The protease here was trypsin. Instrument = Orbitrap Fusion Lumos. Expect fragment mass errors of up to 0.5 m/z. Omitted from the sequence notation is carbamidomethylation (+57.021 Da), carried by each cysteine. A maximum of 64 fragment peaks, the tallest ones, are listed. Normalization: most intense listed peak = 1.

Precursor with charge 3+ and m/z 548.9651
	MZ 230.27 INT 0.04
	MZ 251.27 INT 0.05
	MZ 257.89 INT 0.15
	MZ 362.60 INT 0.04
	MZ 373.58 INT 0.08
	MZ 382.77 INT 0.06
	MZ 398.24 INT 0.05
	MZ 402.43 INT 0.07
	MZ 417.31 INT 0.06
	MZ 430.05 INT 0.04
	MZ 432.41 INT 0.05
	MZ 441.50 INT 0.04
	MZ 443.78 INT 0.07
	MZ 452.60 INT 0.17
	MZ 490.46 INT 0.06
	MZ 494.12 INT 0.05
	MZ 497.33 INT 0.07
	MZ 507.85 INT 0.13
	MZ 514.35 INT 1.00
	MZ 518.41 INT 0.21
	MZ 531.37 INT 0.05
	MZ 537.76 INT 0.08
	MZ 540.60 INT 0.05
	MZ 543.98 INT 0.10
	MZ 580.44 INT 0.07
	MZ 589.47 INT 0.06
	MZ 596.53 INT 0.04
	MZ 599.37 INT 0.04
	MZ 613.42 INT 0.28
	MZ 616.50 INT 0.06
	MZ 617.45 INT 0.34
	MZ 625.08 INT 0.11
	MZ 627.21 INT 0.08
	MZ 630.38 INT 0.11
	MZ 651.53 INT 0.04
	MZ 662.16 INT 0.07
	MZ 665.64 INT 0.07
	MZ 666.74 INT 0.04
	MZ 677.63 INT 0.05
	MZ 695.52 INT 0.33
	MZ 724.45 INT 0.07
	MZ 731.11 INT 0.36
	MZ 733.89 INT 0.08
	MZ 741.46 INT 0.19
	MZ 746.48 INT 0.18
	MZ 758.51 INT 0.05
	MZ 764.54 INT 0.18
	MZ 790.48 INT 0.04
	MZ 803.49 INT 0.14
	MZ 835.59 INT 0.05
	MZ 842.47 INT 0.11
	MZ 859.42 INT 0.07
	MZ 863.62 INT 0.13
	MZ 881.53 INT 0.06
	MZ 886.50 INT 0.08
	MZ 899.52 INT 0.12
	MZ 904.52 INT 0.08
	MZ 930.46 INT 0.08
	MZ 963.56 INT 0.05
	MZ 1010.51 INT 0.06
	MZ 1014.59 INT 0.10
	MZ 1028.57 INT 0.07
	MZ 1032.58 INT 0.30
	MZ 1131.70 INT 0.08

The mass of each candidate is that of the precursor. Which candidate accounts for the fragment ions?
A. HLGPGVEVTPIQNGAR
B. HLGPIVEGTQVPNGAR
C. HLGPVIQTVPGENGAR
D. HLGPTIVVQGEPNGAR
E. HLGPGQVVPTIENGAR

Option B: HLGPIVEGTQVPNGAR.

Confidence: very strong, 99%
Explained peaks: 251.27 [b_2] | 257.89 [y_5²⁺] | 402.43 [b_8²⁺] | 417.31 [y_4] | 452.60 [b_9²⁺] | 497.33 [y_5-NH3] | 507.85 [b_10-H2O²⁺] | 514.35 [y_5] | 518.41 [b_5] | 589.47 [a_6] | 599.37 [b_6-H2O] | 613.42 [y_6] | 617.45 [b_6] | 724.45 [y_7-NH3] | 741.46 [y_7] | 746.48 [b_7] | 803.49 [b_8] | 842.47 [y_8] | 881.53 [y_9-H2O] | 886.50 [b_9-H2O] | 899.52 [y_9] | 904.52 [b_9] | 1010.51 [y_10-H2O] | 1014.59 [b_10-H2O] | 1028.57 [y_10] | 1032.58 [b_10] | 1131.70 [b_11]